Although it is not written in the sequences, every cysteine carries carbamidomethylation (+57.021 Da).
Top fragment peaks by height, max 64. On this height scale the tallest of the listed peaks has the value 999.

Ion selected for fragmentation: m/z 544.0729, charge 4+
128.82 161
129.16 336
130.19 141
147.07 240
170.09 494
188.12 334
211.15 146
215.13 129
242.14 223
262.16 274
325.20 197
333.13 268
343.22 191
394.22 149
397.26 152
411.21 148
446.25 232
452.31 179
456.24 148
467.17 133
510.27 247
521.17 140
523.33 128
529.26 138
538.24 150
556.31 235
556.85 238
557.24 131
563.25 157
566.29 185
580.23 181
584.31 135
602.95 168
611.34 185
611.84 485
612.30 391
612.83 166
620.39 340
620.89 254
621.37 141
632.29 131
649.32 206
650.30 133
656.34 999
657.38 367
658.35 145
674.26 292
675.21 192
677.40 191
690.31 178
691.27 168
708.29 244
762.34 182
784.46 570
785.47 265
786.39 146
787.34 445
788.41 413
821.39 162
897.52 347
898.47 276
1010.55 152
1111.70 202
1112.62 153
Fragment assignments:
147.07: y1 +K
262.16: y2 +D
333.13: y3 +A
446.25: y4 +L
656.34: y6 +PI
784.46: y7 +K
897.52: y8 +I
1010.55: y9 +L
1111.70: y10 +T
556.85: y10^2
620.39: y11^2 +Q
677.40: y12^2 +I
580.23: b5
708.29: b6 +Q
821.39: b7 +I
411.21: b7^2
129.16: y1-18
563.25: b5-17
690.31: b6-18
657.38: y6 13C
785.47: y7 13C
1112.62: y10 13C
Peptide call: NSIHQQIIQTLIKPILADK [0.99]
Chemical formula: C98H169N27O28
Theoretical neutral mass: 2172.2630 Da
Mass error: -0.2 ppm
Bonds covered: 13 of 18
Organism: Trichodesmium erythraeum

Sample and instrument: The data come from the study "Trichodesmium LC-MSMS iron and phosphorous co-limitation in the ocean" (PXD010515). The biological source of the sample is Trichodesmium erythraeum IMS101. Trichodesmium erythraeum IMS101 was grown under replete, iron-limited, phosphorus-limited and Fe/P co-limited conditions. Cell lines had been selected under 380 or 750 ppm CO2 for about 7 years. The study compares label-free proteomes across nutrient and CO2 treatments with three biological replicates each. Conditions of this sample: strain: IMS101. Proteins were digested with trypsin. MS instrument: Orbitrap Fusion. The fragment scans are low resolution (about ±0.5 m/z).